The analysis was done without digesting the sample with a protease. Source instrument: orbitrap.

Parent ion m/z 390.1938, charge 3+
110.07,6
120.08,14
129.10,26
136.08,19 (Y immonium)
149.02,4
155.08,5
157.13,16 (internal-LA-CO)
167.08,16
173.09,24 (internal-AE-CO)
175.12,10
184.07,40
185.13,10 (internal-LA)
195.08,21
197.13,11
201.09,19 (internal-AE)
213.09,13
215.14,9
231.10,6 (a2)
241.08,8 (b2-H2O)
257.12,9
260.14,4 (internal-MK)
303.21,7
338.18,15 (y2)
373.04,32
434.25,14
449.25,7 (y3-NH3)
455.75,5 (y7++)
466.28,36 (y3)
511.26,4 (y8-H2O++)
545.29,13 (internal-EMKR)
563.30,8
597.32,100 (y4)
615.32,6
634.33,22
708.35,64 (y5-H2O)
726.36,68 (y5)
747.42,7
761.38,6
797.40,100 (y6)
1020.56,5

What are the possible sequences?
EELAEMKRY
How sure: firm, 99%
Alternative assignments: none found

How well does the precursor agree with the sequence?
m/z (calc) = 390.1937; error = +0.1 ppm.